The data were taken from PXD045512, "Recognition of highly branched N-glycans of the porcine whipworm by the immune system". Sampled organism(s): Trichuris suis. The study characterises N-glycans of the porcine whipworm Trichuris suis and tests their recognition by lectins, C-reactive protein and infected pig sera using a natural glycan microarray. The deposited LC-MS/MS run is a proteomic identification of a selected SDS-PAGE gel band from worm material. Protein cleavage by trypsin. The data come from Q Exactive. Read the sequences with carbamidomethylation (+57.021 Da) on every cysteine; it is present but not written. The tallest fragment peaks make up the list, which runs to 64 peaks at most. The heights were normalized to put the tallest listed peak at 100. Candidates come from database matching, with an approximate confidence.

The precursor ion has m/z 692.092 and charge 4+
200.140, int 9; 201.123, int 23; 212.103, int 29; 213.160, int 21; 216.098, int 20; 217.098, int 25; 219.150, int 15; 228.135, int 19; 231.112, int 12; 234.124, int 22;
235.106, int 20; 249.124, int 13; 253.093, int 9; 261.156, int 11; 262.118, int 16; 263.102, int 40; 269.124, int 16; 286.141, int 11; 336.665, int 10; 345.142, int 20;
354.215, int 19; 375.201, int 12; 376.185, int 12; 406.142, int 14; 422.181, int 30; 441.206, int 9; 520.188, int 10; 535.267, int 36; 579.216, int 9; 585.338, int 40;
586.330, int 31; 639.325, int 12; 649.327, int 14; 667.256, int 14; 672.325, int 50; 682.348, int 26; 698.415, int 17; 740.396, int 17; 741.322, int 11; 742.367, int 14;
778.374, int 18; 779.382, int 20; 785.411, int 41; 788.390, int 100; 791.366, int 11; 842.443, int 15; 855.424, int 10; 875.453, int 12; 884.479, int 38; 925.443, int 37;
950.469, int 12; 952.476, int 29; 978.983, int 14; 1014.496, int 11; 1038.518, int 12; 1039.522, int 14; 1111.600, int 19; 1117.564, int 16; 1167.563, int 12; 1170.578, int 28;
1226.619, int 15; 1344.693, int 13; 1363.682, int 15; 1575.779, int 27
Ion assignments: y3 +SCR 422.181, y4 +L 535.267, y5 +H 672.325, y5²⁺ 336.665, y6 +L 785.411, y7 +V 884.479, y9 +NI 1111.600, y10 +D 1226.619, y11 +H 1363.682, y11²⁺ 682.348, y13 +PD 1575.779, y13²⁺ 788.390, y16²⁺ +PNI 950.469, y17²⁺ +G 978.983, y18²⁺ +A 1014.496, b2 +FD 263.102, b3 +I 376.185, y13-H2O²⁺ 779.382, b7-H2O 791.366, b19-H2O²⁺ 1038.518, a2 235.106, int(IN-CO) 200.140, int(LS) 201.123, int(PN) 212.103, int(IV) 213.160, int(IN) 228.135, int(FT-H2O) 231.112, int(NF-CO) 234.124, int(FT) 249.124, int(DH) 253.093, int(NF) 262.118, int(GPN) 269.124, int(INF) 375.201, int(PDHDN) 579.216
Suggested sequence: FDINFTAGPNIPDHDNIVLHLSCR
Match probability: 99%
Theoretical neutral mass: 2764.3391 Da
Share of listed intensity explained: 59%
Cleavages seen: 14 of 23
Species: Trichuris suis
Order not shown by the fragments: F1-D2, N4-T6, P9-I11, P12-D13, N16-I17, S22-R24